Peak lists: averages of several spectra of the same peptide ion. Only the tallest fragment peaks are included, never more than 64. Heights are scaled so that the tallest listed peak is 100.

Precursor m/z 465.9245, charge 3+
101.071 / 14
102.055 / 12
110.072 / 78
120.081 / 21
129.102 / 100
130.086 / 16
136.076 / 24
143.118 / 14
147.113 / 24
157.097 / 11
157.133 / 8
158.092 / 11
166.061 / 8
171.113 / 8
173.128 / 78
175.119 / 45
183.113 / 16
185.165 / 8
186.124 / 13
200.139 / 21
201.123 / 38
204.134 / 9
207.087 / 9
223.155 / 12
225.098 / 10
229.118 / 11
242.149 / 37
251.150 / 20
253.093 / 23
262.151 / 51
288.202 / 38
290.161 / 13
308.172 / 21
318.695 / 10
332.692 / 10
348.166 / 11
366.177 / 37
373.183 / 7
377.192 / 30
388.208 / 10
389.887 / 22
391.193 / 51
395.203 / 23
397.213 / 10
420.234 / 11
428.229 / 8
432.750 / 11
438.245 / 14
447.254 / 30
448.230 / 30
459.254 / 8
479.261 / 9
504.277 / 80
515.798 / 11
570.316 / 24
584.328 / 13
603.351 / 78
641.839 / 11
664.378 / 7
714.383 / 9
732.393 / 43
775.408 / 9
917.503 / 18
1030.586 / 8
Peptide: LDHLGKEVLESR
Est. probability: 99%
Runners-up: none found
Formula: C60H102N18O20; Bonds covered: 10 of 11; Protein's organism: Escherichia coli
Matched peaks: 102.055 E immonium, 110.072 H immonium, 143.118 internal LG-CO, 158.092 y_1-NH3, 171.113 internal LG, 175.119 y_1, 186.124 internal GK, 201.123 a_2, 223.155 internal HL-CO, 225.098 internal DH-CO, 229.118 b_2, 251.150 internal HL, 253.093 internal DH, 262.151 y_2, 308.172 internal HLG, 332.692 b_6^2, 348.166 b_3-H2O, 366.177 b_3, 373.183 y_3-H2O, 388.208 b_7-H2O^2, 389.887 y_10^3, 391.193 y_3, 397.213 b_7^2, 428.229 y_11^3, 459.254 y_8^2, 479.261 b_4, 504.277 y_4, 515.798 y_9^2, 584.328 y_10^2, 603.351 y_5, 641.839 y_11^2, 664.378 b_6, 714.383 y_6-H2O, 732.393 y_6, 775.408 b_7-H2O, 917.503 y_8, 1030.586 y_9

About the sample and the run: The sample material stems from Escherichia coli. Fragment ions were generated by HCD.